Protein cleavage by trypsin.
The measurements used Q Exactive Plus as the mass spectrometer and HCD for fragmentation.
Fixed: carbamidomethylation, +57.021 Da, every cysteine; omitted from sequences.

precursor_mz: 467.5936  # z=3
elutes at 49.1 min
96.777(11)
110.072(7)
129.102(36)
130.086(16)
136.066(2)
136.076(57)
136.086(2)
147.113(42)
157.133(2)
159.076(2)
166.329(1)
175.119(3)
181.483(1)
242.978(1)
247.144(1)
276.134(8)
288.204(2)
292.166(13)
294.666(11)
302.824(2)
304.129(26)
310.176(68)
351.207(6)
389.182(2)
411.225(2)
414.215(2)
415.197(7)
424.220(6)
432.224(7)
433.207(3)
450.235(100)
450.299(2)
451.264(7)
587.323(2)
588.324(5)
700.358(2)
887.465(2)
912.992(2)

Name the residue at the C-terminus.
The residue is arginine (R).

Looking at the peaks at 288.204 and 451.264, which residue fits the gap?
The gap comes to 163.060. The residue that fits is tyrosine (Y), residue mass 163.063.

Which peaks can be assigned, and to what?
175.12 (y1); 288.20 (y2); 451.26 (y3); 588.32 (y4); 294.67 (y4++); 351.21 (y5++); 887.47 (y7); 700.36 (b7); 414.22 (internal IHY); 110.07 (imm(H)); 136.08 (imm(Y))

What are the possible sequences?
KASNLADIHYIR
How sure: firm, 99%

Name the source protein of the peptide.
UTP--glucose-1-phosphate uridylyltransferase (gtaB, Q05852, Bacillus subtilis), residues 92 to 103.

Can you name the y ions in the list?
y1, y2, y3, y4, y5 and y7.